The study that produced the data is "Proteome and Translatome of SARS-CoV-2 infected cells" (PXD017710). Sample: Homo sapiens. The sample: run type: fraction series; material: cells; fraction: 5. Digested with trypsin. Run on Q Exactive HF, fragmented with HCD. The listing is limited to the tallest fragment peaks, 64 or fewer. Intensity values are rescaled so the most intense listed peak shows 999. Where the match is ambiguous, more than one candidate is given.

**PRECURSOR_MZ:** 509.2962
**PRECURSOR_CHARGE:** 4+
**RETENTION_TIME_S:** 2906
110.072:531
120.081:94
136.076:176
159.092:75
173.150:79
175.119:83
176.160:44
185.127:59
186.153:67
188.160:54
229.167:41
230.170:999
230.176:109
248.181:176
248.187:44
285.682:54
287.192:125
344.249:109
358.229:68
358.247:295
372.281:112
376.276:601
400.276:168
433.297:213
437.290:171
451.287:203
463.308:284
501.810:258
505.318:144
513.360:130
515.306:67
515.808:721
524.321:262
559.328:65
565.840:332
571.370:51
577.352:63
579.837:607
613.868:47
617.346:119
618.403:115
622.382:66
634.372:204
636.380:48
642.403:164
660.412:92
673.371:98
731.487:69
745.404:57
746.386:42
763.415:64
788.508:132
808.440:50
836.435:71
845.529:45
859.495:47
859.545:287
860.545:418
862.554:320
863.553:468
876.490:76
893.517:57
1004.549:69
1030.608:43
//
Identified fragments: immonium W = 159.092 | whole tag = 230.170 | b(1) = 358.229 | b(2)^2 = 358.247 | y(1) = 376.276 | b(3)^2 = 451.287 | y(2) = 463.308 | b(4)^2 = 515.808 | y(3) = 577.352 | b(5)^2 = 579.837 | y(4)-17 = 617.346 | y(4) = 634.372 | b(6)^2 = 636.380 | y(5)-18 = 745.404 | y(5)-17 = 746.386 | y(5) = 763.415 | y(7) = 1004.549 | b(4) = 1030.608
Possible sequences:
- [TMT6plex]-QK[TMT6plex]WEQIEGNSK[TMT6plex], 99%
Chemical formula: C82[13C]12H151N20[15N]3O26; Monoisotopic mass: 2033.1514 Da; Mass error: +2.1 ppm; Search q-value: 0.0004; Protein's organism: Homo sapiens; Precursor neutral mass: 2033.156 Da